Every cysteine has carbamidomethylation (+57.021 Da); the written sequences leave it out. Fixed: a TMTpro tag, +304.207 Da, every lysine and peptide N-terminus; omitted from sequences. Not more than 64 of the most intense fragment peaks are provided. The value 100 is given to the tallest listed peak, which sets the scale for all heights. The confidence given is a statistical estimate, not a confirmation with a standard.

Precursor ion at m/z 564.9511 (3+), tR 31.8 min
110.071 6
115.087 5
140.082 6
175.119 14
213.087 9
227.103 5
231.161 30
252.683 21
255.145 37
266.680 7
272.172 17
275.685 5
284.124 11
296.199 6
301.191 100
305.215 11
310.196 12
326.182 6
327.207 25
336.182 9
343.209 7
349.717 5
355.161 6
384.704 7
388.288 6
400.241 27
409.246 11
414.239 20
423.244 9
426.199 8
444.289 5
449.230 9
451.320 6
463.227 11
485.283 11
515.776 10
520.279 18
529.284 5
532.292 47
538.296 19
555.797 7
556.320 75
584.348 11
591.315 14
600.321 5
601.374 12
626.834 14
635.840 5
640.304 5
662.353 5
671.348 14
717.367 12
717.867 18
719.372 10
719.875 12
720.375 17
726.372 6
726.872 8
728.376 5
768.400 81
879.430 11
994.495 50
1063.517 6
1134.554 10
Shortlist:
* RAS[Phospho]PEPDAAAAPR (99%)
Formula: C62[13C]7H115N20[15N]2O25P; Calculated monoisotopic mass: 1691.8317 Da; Intensity explained: 68%; Bonds covered: 12 of 12; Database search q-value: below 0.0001; Observed mass: 1691.831 Da; Order not shown by the fragments: none
Fragment matches: 175.119 y1+ +R, 272.172 y2+ +P, 343.209 y3+ +A, 485.283 y5+ +AA, 556.320 y6+ +A, 671.348 y7+ +D, 768.400 y8+ +P, 384.704 y8++, 449.230 y9++ +E, 994.495 y10+ +P, 231.161 b1++ +R, 266.680 b2++ +A, 463.227 b5++ +S[Phospho]PE, 640.304 b9++, 255.145 y2-NH3+, 326.182 y3-NH3+, 879.430 y9-H2O+, 1063.517 y11-H3PO4+, 1134.554 y12-H3PO4+, 601.374 b3-H3PO4+, 301.191 b3-H3PO4++, 349.717 b4-H3PO4++, 520.279 b7-H3PO4++, 555.797 b8-H3PO4++, 591.315 b9-H3PO4++, 626.834 b10-H3PO4++, 662.353 b11-H3PO4++, 532.292 precursor-H3PO4+++, 213.087 internal PD, 227.103 internal PE, 284.124 internal PDA, 355.161 internal PDAA, 426.199 internal PDAAA, 305.215 whole tag

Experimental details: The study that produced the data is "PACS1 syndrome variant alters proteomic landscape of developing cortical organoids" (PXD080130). Sample: Homo sapiens. Conditions of this sample: material: cortical organoids. Proteolysis: trypsin. Instrument: Orbitrap Fusion Lumos; fragmentation: HCD.